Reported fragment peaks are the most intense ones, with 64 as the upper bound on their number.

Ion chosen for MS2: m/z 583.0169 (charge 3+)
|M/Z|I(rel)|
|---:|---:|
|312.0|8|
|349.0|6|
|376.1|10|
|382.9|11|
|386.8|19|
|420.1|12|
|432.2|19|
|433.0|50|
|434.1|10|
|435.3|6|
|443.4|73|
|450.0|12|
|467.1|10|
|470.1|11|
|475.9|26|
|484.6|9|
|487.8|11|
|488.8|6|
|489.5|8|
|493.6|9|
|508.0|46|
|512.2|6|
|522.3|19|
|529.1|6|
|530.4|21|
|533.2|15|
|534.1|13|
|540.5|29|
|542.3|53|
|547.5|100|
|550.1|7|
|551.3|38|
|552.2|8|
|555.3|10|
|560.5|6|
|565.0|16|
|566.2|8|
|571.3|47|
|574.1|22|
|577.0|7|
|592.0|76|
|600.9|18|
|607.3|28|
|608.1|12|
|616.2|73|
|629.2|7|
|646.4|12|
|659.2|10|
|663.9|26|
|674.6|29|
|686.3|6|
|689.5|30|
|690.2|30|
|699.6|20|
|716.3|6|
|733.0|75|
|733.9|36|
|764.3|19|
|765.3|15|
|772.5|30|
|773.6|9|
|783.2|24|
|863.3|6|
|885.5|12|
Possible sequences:
1) (+229.16)-ASVTALIESVNGK(+229.16): confident
Precursor error: -0.2 ppm
Intensity explained: 40%
Backbone bonds with an ion: 7 of 12
Source protein: Calcium-activated chloride channel regulator 1 (Clca1, Q9D7Z6)
Identified fragments:
376.1: y(1)
386.8: b(6)^2
433.0: y(2)
434.1: y(2) 13C
443.4: b(7)^2
508.0: b(8)^2
542.3: b(9)-18^2
547.5: y(3)
551.3: b(9)^2
592.0: b(10)-18^2
600.9: b(10)^2
646.4: y(4)
686.3: b(12)^2
716.3: y(5)-17
772.5: b(6)
773.6: b(6) 13C
885.5: b(7)

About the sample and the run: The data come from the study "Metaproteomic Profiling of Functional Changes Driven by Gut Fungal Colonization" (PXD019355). The material is from Mus musculus. Conditions of this sample: material: jejunal tissue. Digestion: trypsin. Fragmentation was carried out by CID, with Orbitrap Fusion Lumos as the instrument. Low-resolution MS/MS; allow 0.5 m/z on fragment masses.